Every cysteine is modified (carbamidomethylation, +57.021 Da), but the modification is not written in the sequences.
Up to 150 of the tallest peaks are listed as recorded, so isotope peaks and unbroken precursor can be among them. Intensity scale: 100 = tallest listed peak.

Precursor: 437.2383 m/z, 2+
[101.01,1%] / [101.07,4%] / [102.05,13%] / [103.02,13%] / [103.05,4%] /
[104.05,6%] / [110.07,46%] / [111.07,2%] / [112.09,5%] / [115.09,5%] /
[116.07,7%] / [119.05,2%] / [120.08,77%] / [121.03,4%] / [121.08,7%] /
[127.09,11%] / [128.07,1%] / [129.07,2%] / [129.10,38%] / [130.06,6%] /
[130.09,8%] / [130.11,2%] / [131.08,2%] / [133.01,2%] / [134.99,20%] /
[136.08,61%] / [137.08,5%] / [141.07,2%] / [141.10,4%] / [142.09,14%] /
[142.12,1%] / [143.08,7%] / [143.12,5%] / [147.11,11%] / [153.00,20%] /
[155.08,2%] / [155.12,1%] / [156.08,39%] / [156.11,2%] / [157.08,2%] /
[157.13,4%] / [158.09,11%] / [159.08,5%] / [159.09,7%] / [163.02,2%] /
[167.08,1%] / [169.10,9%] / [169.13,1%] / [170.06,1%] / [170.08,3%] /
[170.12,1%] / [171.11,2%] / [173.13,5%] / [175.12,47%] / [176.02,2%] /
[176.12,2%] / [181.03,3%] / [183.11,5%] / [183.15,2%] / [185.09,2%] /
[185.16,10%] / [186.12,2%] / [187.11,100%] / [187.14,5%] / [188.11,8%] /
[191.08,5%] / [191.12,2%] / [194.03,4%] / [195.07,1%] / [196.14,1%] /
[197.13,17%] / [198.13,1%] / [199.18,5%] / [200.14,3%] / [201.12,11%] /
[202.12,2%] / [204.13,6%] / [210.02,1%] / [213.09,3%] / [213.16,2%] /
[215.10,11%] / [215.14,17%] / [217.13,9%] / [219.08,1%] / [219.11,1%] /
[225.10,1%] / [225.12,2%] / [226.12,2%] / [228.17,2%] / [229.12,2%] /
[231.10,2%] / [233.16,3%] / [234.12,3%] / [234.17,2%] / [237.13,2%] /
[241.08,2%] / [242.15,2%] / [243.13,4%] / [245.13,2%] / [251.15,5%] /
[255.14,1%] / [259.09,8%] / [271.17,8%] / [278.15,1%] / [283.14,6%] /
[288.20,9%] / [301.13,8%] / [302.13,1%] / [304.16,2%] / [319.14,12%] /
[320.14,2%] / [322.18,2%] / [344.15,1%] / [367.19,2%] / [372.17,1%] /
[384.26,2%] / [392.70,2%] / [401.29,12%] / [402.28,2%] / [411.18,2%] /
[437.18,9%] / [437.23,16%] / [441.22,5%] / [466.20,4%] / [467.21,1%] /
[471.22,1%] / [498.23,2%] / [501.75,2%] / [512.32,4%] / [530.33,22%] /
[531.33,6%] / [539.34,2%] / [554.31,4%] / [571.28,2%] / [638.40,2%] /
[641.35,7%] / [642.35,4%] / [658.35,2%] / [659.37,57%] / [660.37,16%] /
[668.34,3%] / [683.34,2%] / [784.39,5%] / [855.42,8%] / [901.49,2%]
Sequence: DVEELLR
P(correct): 99%
Runners-up: none close
PTMs: none | Intensity explained: 32% | Bonds covered: 5 of 6 | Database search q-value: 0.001 | From protein: Proline-serine-threonine phosphatase-interacting protein 1 (Pstpip1, P97814) | Measured neutral mass: 872.462 Da | Stretches of unproven order: D1-V2
Marked peaks:
y_1	175.12
y_2	288.20
y_3	401.29
y_4	530.33
y_5	659.37
b_2	215.10
b_3	344.15
y_1-NH3	158.09
y_2-NH3	271.17
y_3-NH3	384.26
y_4-H2O	512.32
y_5-H2O	641.35
a_2	187.11
p++	437.23
EEL internal	372.17
imm(E)	102.05
imm(R-NH3)	112.09
y_1 isotope	176.12
a_2 isotope	188.11
y_4 isotope	531.33
y_5-H2O isotope	642.35
y_5 isotope	660.37

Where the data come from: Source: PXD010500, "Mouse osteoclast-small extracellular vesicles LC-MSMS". Species: Mus musculus. Proteomic profiling of small extracellular vesicles secreted by maturing osteoclasts differentiated from the mouse RAW264.7 cell line with RANKL and M-CSF. A single run of the vesicle fraction was analyzed to catalogue vesicle proteins. Conditions of this sample: strain: RAW264.7; material: small extracellular vesicles from maturing osteoclasts; treatment: RANKL 100 ng/mL and M-CSF 10 ng/mL; medium: alpha-MEM with 10% FBS; extract: 100,000 g pellet, tryptic digest. Peptides were produced with trypsin as the protease. Acquisition instrument: Q Exactive.